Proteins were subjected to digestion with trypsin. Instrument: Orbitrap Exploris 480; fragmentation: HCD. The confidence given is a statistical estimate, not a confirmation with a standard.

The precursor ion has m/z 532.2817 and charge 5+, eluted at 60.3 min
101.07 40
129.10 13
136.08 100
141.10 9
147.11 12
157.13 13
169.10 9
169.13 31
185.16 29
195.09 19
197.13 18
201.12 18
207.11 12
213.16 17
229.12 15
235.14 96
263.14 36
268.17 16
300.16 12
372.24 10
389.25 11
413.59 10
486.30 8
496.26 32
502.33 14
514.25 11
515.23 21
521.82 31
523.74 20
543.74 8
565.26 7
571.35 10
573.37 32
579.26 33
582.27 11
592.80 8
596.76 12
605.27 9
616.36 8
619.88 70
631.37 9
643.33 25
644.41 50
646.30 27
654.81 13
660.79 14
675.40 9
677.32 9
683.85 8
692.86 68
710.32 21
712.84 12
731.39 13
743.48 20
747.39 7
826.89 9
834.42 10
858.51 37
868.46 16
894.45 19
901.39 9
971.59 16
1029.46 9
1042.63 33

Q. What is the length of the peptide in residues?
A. 25 residues in total.

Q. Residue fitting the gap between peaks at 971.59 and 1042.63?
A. Observed 71.04, residue mass 71.04, matched to alanine (A).

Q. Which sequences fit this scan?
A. VYAGSNHPHEAQQPVALDVAALNKK
Match probability: 0.99

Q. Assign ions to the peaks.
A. 136.08 is imm. Y, 235.14 is a2, 619.88 is y12^2, 644.41 is y6, 101.07 is imm. Q, 858.51 is y8, 263.14 is b2, 1042.63 is y10, 573.37 is y5, 169.13 is internal-PV-CO, 521.82 is y10^2, 646.30 is b12^2, 710.32 is b13^2, 743.48 is y7, 201.12 is internal-LD-CO, 197.13 is internal-PV, 971.59 is y9, 268.17 is internal-PVA, 229.12 is internal-LD, 502.33 is y4, 129.10 is y1-H2O, 300.16 is internal-ALD, 147.11 is y1, 389.25 is y3, 582.27 is b11^2, 413.59 is y12^3, 571.35 is y11^2, 372.24 is y7^2, 675.40 is y13-NH3^2, 486.30 is y9^2

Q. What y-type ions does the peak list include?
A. y1, y3, y4, y5, y6, y7, y8, y9, y10, y11 and y12.

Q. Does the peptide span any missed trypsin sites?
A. n = 1; after K24.